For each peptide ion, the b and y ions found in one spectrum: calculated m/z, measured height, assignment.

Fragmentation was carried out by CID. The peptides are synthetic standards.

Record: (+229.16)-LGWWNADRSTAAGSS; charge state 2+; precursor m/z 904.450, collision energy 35
343.254 18 b1
400.276 19 b2
586.355 30 b3
614.825 17 b8++
658.341 13 b9++
704.816 11 y13++
708.865 15 b10++
733.326 1 y14++
736.358 97 y8
744.383 42 b11++
772.434 23 b4
779.902 49 b12++
808.413 29 b13++
851.385 48 y9
886.477 43 b5
922.422 11 y10
957.514 16 b6
1036.465 22 y11
1072.541 100 b7
1222.545 32 y12
1228.642 3 b8
1315.674 1 b9
1408.624 10 y13
1416.722 2 b10
1465.646 38 y14
1487.759 2 b11
1558.796 1 b12
1615.818 2 b13

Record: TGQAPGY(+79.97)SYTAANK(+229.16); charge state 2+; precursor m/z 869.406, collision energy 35
358.172 2 b4
376.276 4 y1
490.319 4 y2
561.356 7 y3
632.393 5 y4
642.297 1 y9++
690.824 100 y10++
726.342 23 y11++
733.441 6 y5
755.276 3 b7
790.371 2 y12++
842.308 3 b8
896.504 3 y6
983.536 7 y7
1005.371 2 b9
1106.419 1 b10
1177.456 2 b11
1226.566 1 y8
1248.493 2 b12
1283.587 2 y9
1362.536 2 b13
1380.640 15 y10

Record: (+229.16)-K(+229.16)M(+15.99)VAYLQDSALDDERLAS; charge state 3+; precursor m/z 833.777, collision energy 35
294.218 5 b1++
417.270 9 b3++
446.272 9 y4
452.788 14 b4++
534.320 27 b5++
575.315 68 y5
587.428 18 b1
590.862 23 b6++
654.891 27 b7++
690.342 36 y6
712.405 91 b8++
716.849 9 y13++
734.464 5 b2
755.921 32 b9++
791.439 27 b10++
798.381 73 y14++
805.369 77 y7
847.981 9 b11++
904.569 9 b4
905.495 36 b12++
918.453 27 y8
963.008 100 b13++
989.490 18 y9
1027.529 9 b14++
1067.632 5 b5
1076.522 45 y10
1105.580 9 b15++
1162.122 9 b16++
1180.716 9 b6
1191.549 27 y11
1197.641 5 b17++
1319.607 14 y12
1432.691 9 y13
1510.834 9 b9
1595.755 5 y14

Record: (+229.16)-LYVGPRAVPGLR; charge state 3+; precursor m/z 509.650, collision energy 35
175.119 22 y1
221.642 6 y4++
271.176 2 y5++
288.203 6 y2
343.254 30 b1
345.224 4 y3
433.272 9 y8++
442.277 78 y4
458.284 31 b6++
461.783 10 y9++
493.803 18 b7++
541.346 17 y5
543.337 49 b8++
591.863 4 b9++
592.849 29 y11++
605.386 33 b3
612.383 31 y6
620.374 86 b10++
662.407 89 b4
676.916 100 b11++
759.460 1 b5
1085.667 1 b8
1239.741 3 b10